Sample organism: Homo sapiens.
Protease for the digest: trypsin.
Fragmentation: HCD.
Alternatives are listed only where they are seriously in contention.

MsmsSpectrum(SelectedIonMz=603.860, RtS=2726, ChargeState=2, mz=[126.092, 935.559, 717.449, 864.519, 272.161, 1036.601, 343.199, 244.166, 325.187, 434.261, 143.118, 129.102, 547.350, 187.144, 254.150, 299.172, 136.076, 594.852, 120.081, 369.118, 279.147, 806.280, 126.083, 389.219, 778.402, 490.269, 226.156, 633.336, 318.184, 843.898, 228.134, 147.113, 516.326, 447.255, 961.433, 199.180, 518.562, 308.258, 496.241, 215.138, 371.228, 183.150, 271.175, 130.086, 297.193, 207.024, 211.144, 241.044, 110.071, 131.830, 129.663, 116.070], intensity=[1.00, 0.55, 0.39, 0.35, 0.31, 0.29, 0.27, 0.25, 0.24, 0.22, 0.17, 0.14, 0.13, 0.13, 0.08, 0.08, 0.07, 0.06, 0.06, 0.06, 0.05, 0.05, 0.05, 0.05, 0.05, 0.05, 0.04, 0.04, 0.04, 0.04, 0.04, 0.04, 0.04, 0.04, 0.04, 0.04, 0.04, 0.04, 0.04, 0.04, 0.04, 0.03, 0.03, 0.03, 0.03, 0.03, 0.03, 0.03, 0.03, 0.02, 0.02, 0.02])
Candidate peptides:
1. (ac)-KTAFGIISTVK (65%)
2. K(ac)TAFGIISTVK (35%)
Too few site-determining ions to place the modification firmly.
Source protein: Ribonuclease P protein subunit p30 (RPP30, P78346); Taxon: Homo sapiens; Neutral mass: 1205.705 Da
Marked peaks for the first candidate:
147.113,y1
434.261,y4
547.350,y5
717.449,y7
864.519,y8
935.559,y9
1036.601,y10
272.161,b2
343.199,b3
490.269,b4
129.102,y1-18
130.086,y1-17
254.150,b2-18
325.187,b3-18
143.118,a1
244.166,a2
594.852,parent-18^2
318.184,internal FGI
371.228,internal GIIS
389.219,internal AFGI
120.081,F immonium